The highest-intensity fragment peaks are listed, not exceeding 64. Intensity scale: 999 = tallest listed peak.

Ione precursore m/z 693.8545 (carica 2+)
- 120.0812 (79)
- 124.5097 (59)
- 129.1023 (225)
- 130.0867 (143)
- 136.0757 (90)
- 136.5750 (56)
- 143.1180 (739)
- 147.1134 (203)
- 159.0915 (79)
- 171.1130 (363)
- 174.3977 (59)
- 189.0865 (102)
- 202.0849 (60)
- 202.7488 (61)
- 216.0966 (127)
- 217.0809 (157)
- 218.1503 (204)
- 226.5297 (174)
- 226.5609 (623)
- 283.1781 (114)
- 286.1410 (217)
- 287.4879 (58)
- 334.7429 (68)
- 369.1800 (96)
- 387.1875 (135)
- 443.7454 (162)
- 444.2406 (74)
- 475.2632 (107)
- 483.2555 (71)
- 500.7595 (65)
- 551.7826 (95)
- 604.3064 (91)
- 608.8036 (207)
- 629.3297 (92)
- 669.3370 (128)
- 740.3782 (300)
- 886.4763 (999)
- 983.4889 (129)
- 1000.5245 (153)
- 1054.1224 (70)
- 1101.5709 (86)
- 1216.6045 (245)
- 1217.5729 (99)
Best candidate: AVDTNPGKEAWAK 0.99
Modifications: none
Monoisotopic mass: 1385.6939 Da
Matched intensity: 72%
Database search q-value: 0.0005
Termini: one end was not made by the enzyme
Order not fixed by the main ion series: A1-V2, P6-K8
Peak identities:
- 120.0812 (79) (unknown)
- 124.5097 (59) (unknown)
- 129.1023 (225) (y1-H2O)
- 130.0867 (143) (y1-NH3)
- 136.0757 (90) (unknown)
- 136.5750 (56) (unknown)
- 143.1180 (739) (a2)
- 147.1134 (203) (y1)
- 159.0915 (79) (immonium W)
- 171.1130 (363) (b2)
- 174.3977 (59) (unknown)
- 189.0865 (102) (internal DT-CO)
- 202.0849 (60) (unknown)
- 202.7488 (61) (unknown)
- 216.0966 (127) (internal TN)
- 217.0809 (157) (internal DT)
- 218.1503 (204) (y2)
- 226.5297 (174) (unknown)
- 226.5609 (623) (unknown)
- 283.1781 (114) (internal PGK)
- 286.1410 (217) (b3)
- 287.4879 (58) (unknown)
- 334.7429 (68) (unknown)
- 369.1800 (96) (b4-H2O)
- 387.1875 (135) (b4)
- 443.7454 (162) (y8(2+))
- 444.2406 (74) (unknown)
- 475.2632 (107) (y4)
- 483.2555 (71) (internal PGKEA)
- 500.7595 (65) (y9(2+))
- 551.7826 (95) (unknown)
- 604.3064 (91) (y5)
- 608.8036 (207) (y11(2+))
- 629.3297 (92) (unknown)
- 669.3370 (128) (internal PGKEAW)
- 740.3782 (300) (unknown)
- 886.4763 (999) (y8)
- 983.4889 (129) (b10)
- 1000.5245 (153) (y9)
- 1054.1224 (70) (unknown)
- 1101.5709 (86) (y10)
- 1216.6045 (245) (y11)
- 1217.5729 (99) (unknown)

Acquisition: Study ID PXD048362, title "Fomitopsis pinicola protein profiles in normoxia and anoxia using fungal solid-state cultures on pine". Sample origin: Fomitopsis pinicola. Digest: trypsin. Acquisition instrument: Orbitrap Exploris 480.